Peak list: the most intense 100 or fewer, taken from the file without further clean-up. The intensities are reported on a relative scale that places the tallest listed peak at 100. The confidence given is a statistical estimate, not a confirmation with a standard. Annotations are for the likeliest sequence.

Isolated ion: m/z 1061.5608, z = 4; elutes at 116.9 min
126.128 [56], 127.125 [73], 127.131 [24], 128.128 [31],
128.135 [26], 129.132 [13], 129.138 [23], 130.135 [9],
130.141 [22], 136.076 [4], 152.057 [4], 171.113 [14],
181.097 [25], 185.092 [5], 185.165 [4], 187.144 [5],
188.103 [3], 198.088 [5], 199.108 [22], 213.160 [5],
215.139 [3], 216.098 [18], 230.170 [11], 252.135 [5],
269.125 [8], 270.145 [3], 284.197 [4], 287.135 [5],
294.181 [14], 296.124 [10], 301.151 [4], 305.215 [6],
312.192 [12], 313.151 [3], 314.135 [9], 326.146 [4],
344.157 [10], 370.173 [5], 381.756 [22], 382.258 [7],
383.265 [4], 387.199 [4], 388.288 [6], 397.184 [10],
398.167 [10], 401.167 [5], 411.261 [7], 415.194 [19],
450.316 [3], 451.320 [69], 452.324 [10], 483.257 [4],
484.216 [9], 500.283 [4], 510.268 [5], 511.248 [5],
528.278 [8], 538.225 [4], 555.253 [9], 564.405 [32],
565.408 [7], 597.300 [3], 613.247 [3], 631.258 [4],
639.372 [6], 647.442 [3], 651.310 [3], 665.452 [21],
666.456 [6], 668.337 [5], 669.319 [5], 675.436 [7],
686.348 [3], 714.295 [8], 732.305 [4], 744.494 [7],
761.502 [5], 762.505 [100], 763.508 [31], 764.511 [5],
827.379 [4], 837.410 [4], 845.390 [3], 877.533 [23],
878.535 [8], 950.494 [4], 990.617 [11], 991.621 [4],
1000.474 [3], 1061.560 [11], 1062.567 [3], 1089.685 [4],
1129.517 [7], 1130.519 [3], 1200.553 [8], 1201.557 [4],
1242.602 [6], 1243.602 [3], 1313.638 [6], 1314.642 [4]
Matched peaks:
reporter ion: 126.128
reporter ion: 127.125
reporter ion: 127.131
reporter ion: 128.128
reporter ion: 128.135
reporter ion: 129.132
reporter ion: 129.138
reporter ion: 130.135
reporter ion: 130.141
Y immonium: 136.076
internal PT-CO: 171.113
internal PT-H2O: 181.097
internal PS: 185.092
internal IV-CO: 185.165
internal TI-CO: 187.144
a2: 188.103
b2-H2O: 198.088
internal PT: 199.108
internal IV: 213.160
internal TI: 215.139
b2: 216.098
internal APT-H2O: 252.135
b3-H2O: 269.125
internal APT: 270.145
b3: 287.135
internal PTI-H2O: 294.181
internal PSE-H2O: 296.124
internal TAGA: 301.151
cleaved tag: 305.215
internal PTI: 312.192
internal PSE: 314.135
b4-H2O: 326.146
b4: 344.157
y4^2: 381.756
y4^2 isotope: 382.258
a5: 387.199
b5-H2O: 397.184
b5-NH3: 398.167
internal PSES: 401.167
internal PTIV: 411.261
b5: 415.194
y1: 451.320
y1 isotope: 452.324
a6: 500.283
b6-H2O: 510.268
b6-NH3: 511.248
b6: 528.278
y2: 564.405
y2 isotope: 565.408
b7-H2O: 597.300
internal PSESTE: 631.258
internal PTIVLD: 639.372
y3-H2O: 647.442
y3: 665.452
y3 isotope: 666.456
b8-H2O: 668.337
b8-NH3: 669.319
b8: 686.348
y4-H2O: 744.494
y4: 762.505
y4 isotope: 763.508
y4 2nd isotope: 764.511
internal C[Carbamidomethyl]K[TMTpro]DE: 837.410
y5: 877.533
y5 isotope: 878.535
y6: 990.617
y6 isotope: 991.621
precursor^4: 1061.560
y7: 1089.685
b22-NH3^2: 1313.638
Match: NTAGAISAPSESTETIIC[Carbamidomethyl]K[TMTpro]DEYEAPTIVLDPTIK[TMTpro] - 0.90
PTMs: carbamidomethylation on C18, a TMTpro tag on K19 and a TMTpro tag on K34
Mass error: +0.6 ppm
Intensity explained: 87%
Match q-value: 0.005
Source protein: Titin (TTN, Q8WZ42)
Stretches of unproven order: N1-T2, S7-A8, P9-I27

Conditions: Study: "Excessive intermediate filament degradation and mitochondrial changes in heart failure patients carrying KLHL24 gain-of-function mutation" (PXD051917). Sampled organism(s): Homo sapiens. Cleaved with trypsin. Mass spectrometer: Orbitrap Exploris 480. Fragmentation method: HCD.